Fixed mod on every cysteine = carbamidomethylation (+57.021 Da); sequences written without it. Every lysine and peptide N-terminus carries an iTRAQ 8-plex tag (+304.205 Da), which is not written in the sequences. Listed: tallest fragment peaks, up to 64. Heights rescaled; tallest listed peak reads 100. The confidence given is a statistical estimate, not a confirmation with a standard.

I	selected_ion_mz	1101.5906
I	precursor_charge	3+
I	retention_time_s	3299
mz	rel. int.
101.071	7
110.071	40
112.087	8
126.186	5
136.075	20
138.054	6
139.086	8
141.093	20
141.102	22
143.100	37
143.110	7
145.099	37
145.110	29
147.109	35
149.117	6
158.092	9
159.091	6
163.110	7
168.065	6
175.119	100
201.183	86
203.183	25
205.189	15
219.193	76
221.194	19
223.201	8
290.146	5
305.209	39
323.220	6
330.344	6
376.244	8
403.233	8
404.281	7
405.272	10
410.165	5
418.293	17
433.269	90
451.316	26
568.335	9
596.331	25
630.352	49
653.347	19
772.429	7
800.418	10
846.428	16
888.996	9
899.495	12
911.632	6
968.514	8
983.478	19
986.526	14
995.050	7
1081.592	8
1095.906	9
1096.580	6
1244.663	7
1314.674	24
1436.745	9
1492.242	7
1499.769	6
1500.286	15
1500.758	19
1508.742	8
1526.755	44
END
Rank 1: QYGFVSITSGKPDAFLHTDNILDR, probability 0.99
Mods: only the fixed ones
Elemental formula: C135[13C]14H232N38[15N]2O44
Matched intensity: 51%
Backbone bonds with an ion: 15 of 23
Protein match: CSD domain-containing protein (PCOR1329_LOCUS16692, A0ABN9R257)
Peaks accounted for: {"175.12": "y1+ +R", "290.15": "y2+ +D", "403.23": "y3+ +L", "630.35": "y5+ +NI", "846.43": "y7+ +TD", "983.48": "y8+ +H", "1096.58": "y9+ +L", "1314.67": "y11+ +AF", "1526.76": "y13+ +PD", "433.27": "b1+ +Q", "596.33": "b2+ +Y", "653.35": "b3+ +G", "800.42": "b4+ +F", "899.50": "b5+ +V", "986.53": "b6+ +S", "889.00": "b11++", "995.05": "b13++ +PD", "158.09": "y1-NH3+", "1508.74": "y13-H2O+", "968.51": "b6-H2O+", "1081.59": "b7-H2O+", "405.27": "a1+", "568.34": "a2+", "772.43": "a4+", "1095.91": "parent-NH3+++", "101.07": "Imm-Q", "110.07": "Imm-H", "112.09": "Imm-R-NH3", "136.08": "Imm-Y", "305.21": "cleaved tag"}

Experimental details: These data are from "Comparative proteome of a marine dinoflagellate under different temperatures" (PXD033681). The sample originates from Prorocentrum donghaiense. Recorded for this sample: material: cells; medium: K medium in filtered seawater (30 psu); itraq mix: 19, 22, 25 and 28 °C, two biological replicates each. Enzymatic digestion was performed using trypsin. Spectra were acquired by HCD fragmentation; the instrument was Q Exactive.